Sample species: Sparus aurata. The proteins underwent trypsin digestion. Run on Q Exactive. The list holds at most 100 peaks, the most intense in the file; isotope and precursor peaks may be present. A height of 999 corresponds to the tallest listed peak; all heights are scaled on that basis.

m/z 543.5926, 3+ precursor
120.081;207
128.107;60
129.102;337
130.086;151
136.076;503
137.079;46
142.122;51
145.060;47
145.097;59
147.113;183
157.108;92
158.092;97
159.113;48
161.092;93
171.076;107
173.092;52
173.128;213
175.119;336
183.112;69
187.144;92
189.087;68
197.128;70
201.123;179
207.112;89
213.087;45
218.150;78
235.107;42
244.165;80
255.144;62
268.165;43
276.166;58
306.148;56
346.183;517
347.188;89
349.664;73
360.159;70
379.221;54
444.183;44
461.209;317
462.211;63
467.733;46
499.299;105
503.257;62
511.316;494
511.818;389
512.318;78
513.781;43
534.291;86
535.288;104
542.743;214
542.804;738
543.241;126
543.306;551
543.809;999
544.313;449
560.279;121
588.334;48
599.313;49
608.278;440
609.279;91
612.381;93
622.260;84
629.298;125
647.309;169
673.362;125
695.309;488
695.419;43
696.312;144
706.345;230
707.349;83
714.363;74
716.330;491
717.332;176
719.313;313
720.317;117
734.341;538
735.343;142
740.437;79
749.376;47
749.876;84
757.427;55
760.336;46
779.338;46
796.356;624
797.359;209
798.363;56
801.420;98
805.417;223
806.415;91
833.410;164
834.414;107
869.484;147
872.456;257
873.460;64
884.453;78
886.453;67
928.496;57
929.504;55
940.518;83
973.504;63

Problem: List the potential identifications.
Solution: {"SRTASGSSVTSFDGNR": "very high"}

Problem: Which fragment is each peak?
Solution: y7 796.356, b8 734.341, y3 346.183, b8-H2O 716.330, y6 695.309, y5 608.278, y1 175.119, y4 461.209, b15-NH3(2+) 719.313, a8 706.345, a9 805.417, int VT-CO 173.128, y7 M+1 797.359, imm(F) 120.081, int VT 201.123, b8-H2O M+1 717.332, b7 647.309, b9 833.410, y6 M+1 696.312, b8 M+1 735.343, b7-H2O 629.298, b6 560.279, b9 M+1 834.414, int TS-H2O 171.076, y1-NH3 158.092, int TS-CO 161.092, y1-H2O 157.108, y5 M+1 609.279, a9 M+1 806.415, y3 M+1 347.188, int SF-CO 207.112, a8 M+1 707.349, int VT-H2O 183.112, int TS 189.087, y4 M+1 462.211, b5 503.257, int TA-CO 145.097, y7 M+2 798.363, int TA 173.092, int SG 145.060, b10(2+) 467.733, y7-NH3 779.338, y4-NH3 444.183, int SF 235.107

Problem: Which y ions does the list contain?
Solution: y1, y3, y4, y5, y6 and y7.